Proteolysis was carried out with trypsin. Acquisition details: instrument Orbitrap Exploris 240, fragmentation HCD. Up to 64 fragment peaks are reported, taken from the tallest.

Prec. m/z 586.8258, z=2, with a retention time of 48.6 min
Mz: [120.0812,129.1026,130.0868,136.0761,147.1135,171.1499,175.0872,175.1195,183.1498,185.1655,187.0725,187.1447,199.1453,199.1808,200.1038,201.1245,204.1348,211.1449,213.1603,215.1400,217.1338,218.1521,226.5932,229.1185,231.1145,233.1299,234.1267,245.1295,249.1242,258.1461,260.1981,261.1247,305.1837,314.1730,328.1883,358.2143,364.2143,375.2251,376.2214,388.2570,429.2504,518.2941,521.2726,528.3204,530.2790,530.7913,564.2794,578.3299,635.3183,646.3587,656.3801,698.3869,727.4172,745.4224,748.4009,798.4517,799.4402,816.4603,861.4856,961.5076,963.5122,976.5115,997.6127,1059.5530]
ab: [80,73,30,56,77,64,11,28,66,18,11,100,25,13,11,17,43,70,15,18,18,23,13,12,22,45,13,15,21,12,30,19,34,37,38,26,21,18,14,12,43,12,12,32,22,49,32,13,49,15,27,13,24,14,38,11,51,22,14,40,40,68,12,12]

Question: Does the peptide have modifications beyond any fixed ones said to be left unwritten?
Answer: No reportable modification.

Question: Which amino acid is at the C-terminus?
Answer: The residue is lysine (K).

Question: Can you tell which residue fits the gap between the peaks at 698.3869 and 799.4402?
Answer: The residue matching the gap of 101.0533 is threonine (T), residue mass 101.0477.

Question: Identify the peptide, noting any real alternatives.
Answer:
#1 LPYTYFLQK 0.99

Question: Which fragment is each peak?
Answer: 120.0812 immonium F, 147.1135 y1, 129.1026 y1-H2O, 211.1449 b2, 183.1498 a2, 136.0761 immonium Y, 799.4402 y6, 130.0868 y1-NH3, 530.2790 y8^2, 698.3869 y5, 258.1461 y2-NH3, 521.2726 y8-H2O^2, 388.2570 y3, 1059.5530 y8, 518.2941 y4-NH3

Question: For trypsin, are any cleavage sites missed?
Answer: None were missed.

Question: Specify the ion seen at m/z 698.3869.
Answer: m/z 698.3869 is assigned as y5, that is, the last 5 residues (YFLQK), charge 1+.